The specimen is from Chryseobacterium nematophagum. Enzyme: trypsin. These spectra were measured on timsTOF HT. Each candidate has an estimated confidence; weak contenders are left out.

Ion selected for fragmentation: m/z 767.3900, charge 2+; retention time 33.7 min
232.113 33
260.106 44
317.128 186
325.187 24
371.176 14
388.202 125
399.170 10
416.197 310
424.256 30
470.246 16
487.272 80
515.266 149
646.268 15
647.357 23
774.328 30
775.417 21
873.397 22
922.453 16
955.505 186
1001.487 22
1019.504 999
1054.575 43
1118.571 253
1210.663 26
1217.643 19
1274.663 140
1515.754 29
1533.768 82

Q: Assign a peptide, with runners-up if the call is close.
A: C(cam)VGVVPM(ox)QC(cam)LQVK, probability 99%

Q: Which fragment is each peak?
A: 1019.504 y8 | 416.197 b4 | 1118.571 y9 | 955.505 y8-64 | 317.128 b3 | 515.266 b5 | 1274.663 y11 | 388.202 a4 | 1533.768 prec | 487.272 a5 | 260.106 b2 | 1054.575 y9-64 | 232.113 a2 | 774.328 internal PM(ox)QC(cam)LQ | 1210.663 y11-64 | 647.357 y5 | 775.417 y6 | 1217.643 y10 | 922.453 y7 | 646.268 internal PM(ox)QC(cam)L

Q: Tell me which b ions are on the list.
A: b2, b3, b4 and b5.

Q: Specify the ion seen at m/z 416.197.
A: At m/z 416.197: b4, corresponding to the first 4 residues (CVGV), charge 1+.

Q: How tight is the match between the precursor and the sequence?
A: Calculation gives m/z 767.3829, hence an error of +9.2 ppm.